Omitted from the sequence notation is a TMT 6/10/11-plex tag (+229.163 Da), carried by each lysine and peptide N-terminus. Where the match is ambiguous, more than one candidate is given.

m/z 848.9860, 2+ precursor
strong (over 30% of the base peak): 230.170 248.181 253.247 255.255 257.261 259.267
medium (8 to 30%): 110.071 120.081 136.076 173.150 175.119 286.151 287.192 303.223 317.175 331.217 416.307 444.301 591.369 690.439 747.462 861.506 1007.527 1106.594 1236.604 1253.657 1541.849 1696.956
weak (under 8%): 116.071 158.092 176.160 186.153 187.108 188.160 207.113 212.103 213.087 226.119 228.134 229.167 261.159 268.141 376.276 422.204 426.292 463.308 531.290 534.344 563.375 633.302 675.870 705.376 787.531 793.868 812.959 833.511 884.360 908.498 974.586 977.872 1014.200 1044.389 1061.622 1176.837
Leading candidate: TLFVGNLSFSVQR
Reliability: secure, 99%
Mods: only the fixed ones
Backbone bonds with an ion: 9 of 12
Neutral mass: 1695.957 Da
Residues whose order the peaks leave open: F9-Q12
Explained peaks: 230.17 cleaved tag; 331.22 b1; 591.37 b3; 861.51 b6; 444.30 b2; 1696.96 parent; 120.08 imm(F); 175.12 y1; 1007.53 y9; 690.44 b4; 303.22 a1; 1253.66 y11; 416.31 a2; 1106.59 y10; 747.46 b5; 286.15 y2-NH3; 974.59 b7; 1061.62 b8; 563.38 a3; 833.51 a6; 426.29 b2-H2O; 158.09 y1-NH3

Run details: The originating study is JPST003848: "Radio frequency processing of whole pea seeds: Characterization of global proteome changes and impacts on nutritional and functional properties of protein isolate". The sample is from Lathyrus oleraceus subsp. oleraceus. Experimental condition: material: seed protein isolate. Digestion of the proteins employed trypsin. Instrument of acquisition: Q Exactive.